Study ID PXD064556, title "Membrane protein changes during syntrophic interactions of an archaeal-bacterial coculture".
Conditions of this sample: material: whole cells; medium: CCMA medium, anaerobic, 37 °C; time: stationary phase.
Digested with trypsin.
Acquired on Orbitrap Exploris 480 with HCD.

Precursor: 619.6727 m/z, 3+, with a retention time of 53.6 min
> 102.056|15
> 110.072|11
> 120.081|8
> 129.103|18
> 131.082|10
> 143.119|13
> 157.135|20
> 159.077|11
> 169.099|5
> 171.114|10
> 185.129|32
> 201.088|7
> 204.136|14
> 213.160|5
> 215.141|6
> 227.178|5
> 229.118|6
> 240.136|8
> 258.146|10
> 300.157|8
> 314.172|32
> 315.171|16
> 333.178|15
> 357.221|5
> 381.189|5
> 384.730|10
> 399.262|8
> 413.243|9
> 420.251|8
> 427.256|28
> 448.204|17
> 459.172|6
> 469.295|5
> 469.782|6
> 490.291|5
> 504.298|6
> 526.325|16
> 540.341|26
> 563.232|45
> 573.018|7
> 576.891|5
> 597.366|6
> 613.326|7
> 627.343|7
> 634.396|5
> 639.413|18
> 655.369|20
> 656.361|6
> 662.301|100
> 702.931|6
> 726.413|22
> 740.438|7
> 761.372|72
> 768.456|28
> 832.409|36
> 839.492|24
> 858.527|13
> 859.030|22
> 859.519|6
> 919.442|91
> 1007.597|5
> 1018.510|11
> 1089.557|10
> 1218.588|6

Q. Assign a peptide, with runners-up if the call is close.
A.
1. LAEIIVEAVSAVVDDEGK [99%]

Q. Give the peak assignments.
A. 102.06 imm E, 129.10 y1-H2O, 131.08 internal SA-CO, 143.12 internal AV-CO, 157.14 a2, 159.08 internal SA, 171.11 internal AV, 185.13 b2, 201.09 internal AE, 204.14 y2, 213.16 internal IV, 227.18 internal II, 229.12 internal VE, 240.14 internal AVS-H2O, 258.15 internal AVS, 300.16 internal VEA, 314.17 b3, 315.17 y3-H2O, 333.18 y3, 381.19 y7++, 399.26 a4, 413.24 internal IVEA, 427.26 b4, 448.20 y4, 459.17 internal VDDE, 540.34 b5, 563.23 y5, 639.41 b6, 662.30 y6, 761.37 y7, 768.46 b7, 832.41 y8, 839.49 b8, 919.44 y9, 1018.51 y10, 1089.56 y11, 1218.59 y12